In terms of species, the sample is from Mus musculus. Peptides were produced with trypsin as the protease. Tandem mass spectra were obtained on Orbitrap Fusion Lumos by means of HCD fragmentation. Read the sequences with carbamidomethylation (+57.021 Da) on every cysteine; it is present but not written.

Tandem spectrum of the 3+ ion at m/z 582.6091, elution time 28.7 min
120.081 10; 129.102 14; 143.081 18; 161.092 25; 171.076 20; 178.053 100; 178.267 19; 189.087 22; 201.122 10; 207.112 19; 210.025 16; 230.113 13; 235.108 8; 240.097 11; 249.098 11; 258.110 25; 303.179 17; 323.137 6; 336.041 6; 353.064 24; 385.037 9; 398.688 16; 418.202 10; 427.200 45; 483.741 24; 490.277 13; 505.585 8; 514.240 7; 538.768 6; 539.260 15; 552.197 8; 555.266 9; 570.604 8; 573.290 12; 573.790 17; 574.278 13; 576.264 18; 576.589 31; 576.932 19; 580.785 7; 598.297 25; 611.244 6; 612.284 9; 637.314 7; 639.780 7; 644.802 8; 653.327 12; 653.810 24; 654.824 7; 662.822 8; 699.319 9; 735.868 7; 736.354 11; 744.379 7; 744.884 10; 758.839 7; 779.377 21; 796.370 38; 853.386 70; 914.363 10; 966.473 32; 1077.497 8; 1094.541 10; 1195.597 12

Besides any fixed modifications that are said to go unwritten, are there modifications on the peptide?
No, there is none to report.

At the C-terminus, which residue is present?
That is arginine (R).

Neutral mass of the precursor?
(m/z − 1.00728) × 3 = 1744.805 Da.

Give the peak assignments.
120.081 (immonium F); 161.092 (a2); 171.076 (b2-H2O); 189.087 (b2); 207.112 (int SF-CO); 230.113 (int QT); 235.108 (int SF); 258.110 (b3-H2O); 303.179 (y3); 398.688 (y8^2+); 418.202 (y4); 427.200 (y9^2+); 483.741 (y10^2+); 538.768 (y11-H2O^2+); 539.260 (y11-NH3^2+); 555.266 (y5); 576.932 (precursor-NH3^3+); 598.297 (y12^2+); 612.284 (y6); 653.327 (y13-H2O^2+); 653.810 (y13-NH3^2+); 699.319 (y7); 735.868 (y14^2+); 779.377 (y15^2+); 796.370 (y8); 853.386 (y9); 966.473 (y10); 1077.497 (y11-NH3); 1094.541 (y11); 1195.597 (y12)

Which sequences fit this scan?
1. STSFQTQLGPSGHDAGR	0.99